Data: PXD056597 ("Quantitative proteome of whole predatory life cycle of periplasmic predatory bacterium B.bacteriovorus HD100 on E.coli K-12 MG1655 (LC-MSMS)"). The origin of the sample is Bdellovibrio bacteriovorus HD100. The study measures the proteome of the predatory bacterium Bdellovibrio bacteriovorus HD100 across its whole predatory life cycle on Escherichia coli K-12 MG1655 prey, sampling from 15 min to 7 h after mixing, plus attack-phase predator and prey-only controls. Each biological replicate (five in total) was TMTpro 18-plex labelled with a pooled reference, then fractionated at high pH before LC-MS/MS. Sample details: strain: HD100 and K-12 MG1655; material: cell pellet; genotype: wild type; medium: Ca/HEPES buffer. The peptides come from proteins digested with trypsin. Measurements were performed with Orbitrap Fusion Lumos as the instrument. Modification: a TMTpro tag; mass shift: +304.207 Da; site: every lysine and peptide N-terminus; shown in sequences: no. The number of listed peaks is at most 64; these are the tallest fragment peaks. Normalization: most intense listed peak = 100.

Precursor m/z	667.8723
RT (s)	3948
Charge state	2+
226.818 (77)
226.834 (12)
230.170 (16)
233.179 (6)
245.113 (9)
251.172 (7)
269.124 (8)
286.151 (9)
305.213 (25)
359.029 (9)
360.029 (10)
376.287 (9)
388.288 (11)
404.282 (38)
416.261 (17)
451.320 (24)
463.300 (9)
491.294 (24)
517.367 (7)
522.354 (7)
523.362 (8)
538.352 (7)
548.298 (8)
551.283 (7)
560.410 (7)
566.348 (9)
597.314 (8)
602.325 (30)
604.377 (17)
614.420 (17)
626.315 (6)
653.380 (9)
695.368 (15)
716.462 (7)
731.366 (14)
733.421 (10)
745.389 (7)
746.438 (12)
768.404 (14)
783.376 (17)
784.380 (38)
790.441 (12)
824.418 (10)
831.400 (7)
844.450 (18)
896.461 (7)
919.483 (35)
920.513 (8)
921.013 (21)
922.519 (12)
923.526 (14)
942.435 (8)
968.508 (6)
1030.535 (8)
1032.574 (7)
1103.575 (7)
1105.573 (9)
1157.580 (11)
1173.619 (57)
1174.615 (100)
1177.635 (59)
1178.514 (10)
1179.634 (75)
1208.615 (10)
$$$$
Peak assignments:
y3 +IQR	416.26
y5 +GE	602.33
y6 +E	731.37
y7 +L	844.45
b1 +W	491.29
b2 +L	604.38
b3 +E	733.42
b4 +G	790.44
b5 +E	919.48
b6 +I	1032.57
y2-NH3	286.15
a1	463.30
tag ion	305.21
Ranked matches:
  WLEGEIQR [99%]
Modified residues: only the fixed ones
Monoisotopic mass: 1333.7315 Da
Share of listed intensity explained: 20%
Bonds covered: 6 of 7
From protein: Solute-binding protein family 3/N-terminal domain-containing protein (Bd0689, Q6MPZ9)
Position in protein: 238-245
Organism: Bdellovibrio bacteriovorus
Observed mass: 1333.730 Da
Residues the ladder does not order: Q7-R8